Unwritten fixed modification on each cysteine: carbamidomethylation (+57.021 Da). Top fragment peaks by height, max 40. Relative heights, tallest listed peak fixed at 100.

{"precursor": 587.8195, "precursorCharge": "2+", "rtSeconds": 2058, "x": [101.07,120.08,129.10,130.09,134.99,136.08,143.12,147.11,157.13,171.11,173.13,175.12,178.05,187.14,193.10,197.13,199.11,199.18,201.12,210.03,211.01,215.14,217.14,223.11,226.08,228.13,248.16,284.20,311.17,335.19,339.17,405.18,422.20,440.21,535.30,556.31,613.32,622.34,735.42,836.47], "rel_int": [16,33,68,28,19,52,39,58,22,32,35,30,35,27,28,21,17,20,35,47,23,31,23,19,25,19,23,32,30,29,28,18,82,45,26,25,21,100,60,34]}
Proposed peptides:
#1 (pyro)-QNLTLSLSSTK (very strong)
Mods: cyclisation to pyroglutamate on the N-terminus | Precursor mass error: +0.3 ppm | Intensity explained: 61% | Backbone bonds with an ion: 8 of 10 | Precursor neutral mass: 1173.624 Da | Residues whose order the peaks leave open: Q1-N2, L7-S8
Labelled peaks: y1 at 147.11; y2 at 248.16; y3 at 335.19; y5 at 535.30; y6 at 622.34; y7 at 735.42; y8 at 836.47; b2 at 226.08; b3 at 339.17; b4 at 440.21; y1-H2O at 129.10; y1-NH3 at 130.09; b4-H2O at 422.20; a3 at 311.17; int(LS-CO) at 173.13; int(LT-CO) at 187.14; int(LT-H2O) at 197.13; int(LS) at 201.12; int(LT) at 215.14; int(NL) at 228.13; immonium Q at 101.07

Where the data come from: organism=Homo sapiens. Recorded for this sample: run type: fraction series; material: post-mortem brain tissue; clinical group: dementia; fraction: ERLIC fraction 06. The proteins were cleaved with trypsin. Dissociation method: HCD.